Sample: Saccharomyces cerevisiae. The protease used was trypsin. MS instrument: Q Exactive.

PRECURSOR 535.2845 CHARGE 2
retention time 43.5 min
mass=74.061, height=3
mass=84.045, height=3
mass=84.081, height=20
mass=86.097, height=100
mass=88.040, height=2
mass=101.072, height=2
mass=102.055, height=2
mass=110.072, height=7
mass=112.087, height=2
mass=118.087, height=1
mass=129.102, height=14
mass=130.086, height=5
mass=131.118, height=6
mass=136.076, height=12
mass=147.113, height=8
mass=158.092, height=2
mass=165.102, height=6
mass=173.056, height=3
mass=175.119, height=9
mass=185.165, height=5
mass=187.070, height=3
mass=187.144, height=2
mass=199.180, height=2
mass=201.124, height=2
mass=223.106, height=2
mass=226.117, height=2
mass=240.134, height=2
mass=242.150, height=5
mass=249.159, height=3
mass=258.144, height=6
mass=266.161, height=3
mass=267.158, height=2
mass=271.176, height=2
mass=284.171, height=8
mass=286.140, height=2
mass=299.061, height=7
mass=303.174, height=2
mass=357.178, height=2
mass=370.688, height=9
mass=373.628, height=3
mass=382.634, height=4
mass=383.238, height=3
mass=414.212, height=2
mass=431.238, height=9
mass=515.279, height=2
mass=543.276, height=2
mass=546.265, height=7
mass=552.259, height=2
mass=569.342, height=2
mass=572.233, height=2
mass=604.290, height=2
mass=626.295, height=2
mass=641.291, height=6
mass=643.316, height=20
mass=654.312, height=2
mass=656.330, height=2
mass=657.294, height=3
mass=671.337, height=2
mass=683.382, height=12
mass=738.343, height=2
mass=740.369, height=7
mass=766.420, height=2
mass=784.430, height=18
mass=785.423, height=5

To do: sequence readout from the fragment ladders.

Neutral mass 1068.554 Da (precursor m/z 535.2845, 2+).

y series, C-terminal residue first, counted from water plus a proton (19.018):
y1 147.113: +128.095 = K
y2 284.171: +137.058 = H
y3 383.238: +99.067 = V
y5 569.342: +186.104 = a gap, perhaps S + V
y6 683.382: +114.040 = N
y7 784.430: +101.048 = T
The gap from the last y ion to the whole peptide (MH+) is 285.13, which corresponds to a gap, perhaps E + R, or V + W

b series read N-terminus first; origin at a proton (1.007):
b2 173.056: +172.049 = a gap, perhaps D + G
b3 286.140: +113.084 = L/I

The steps fix <gap 172.049>LTN<gap 186.104>VHK, where a mass stands for residues that they leave open. Read L as L or I.

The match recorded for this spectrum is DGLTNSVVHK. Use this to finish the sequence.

DG accounts for the 172.049 gap (calc. 172.048).
SV accounts for the 186.104 gap (calc. 186.100).
The whole peptide comes to 1068.556 Da, against 1068.554 measured.

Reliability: 0.99
Marked peaks: y1+ at 147.11, y2+ at 284.17, y3+ at 383.24, y5+ at 569.34, y6+ at 683.38, y7+ at 784.43, b2+ at 173.06, b3+ at 286.14, y1-H2O+ at 129.10, y1-NH3+ at 130.09, y2-H2O+ at 266.16, y7-H2O+ at 766.42, a1+ at 88.04, a3+ at 258.14, immonium T at 74.06, immonium K-NH3 at 84.08, immonium L/I at 86.10, immonium H at 110.07